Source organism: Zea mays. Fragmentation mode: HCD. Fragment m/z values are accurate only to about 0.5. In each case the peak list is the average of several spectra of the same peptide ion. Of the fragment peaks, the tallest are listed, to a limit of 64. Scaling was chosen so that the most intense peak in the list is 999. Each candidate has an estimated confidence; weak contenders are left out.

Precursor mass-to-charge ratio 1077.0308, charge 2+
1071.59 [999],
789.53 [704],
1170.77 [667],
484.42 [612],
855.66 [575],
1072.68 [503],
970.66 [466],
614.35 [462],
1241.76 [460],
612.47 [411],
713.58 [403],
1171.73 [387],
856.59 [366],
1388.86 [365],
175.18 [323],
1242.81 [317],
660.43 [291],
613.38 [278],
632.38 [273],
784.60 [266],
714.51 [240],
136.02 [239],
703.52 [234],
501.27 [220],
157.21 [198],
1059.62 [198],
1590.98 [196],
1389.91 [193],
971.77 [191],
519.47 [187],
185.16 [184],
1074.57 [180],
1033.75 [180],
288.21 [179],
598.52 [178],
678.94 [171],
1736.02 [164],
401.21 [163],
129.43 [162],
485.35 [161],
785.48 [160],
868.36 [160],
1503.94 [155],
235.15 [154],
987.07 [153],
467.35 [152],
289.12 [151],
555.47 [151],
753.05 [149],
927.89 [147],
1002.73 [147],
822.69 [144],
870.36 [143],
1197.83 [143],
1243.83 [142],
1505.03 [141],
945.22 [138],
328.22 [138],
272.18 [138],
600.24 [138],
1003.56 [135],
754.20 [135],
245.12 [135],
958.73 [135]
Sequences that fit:
- ALSM[+15.9949]SGSDFAVTDAATGAPVLR: near certain
Elemental formula: C91H149N25O33S
Monoisotopic mass: 2152.0470 Da
Share of listed intensity explained: 62%
Cleavages seen: 18 of 21
Stretches of unproven order: A1-L2, S5-G6, P19-V20
Marked peaks:
mz,ion
157.21,a2+ or y1-H2O+
175.18,y1+
185.16,b2+
272.18,b3+
288.21,y2+
401.21,b4-H2O+
467.35,y4-NH3+
484.42,y4+
485.35,y4+ isotope
555.47,y5+
612.47,y6+
632.38,b7-H2O+
713.58,y7+
714.51,y7+ isotope
784.60,y8+
785.48,y8+ isotope
855.66,y9+
856.59,y9+ isotope
868.36,y18++
970.66,y10+
971.77,y10+ isotope
1071.59,y11+
1072.68,y11+ isotope
1170.77,y12+
1171.73,y12+ isotope
1241.76,y13+
1242.81,y13+ isotope
1388.86,y14+
1389.91,y14+ isotope
1503.94,y15+
1505.03,y15+ isotope
1590.98,y16+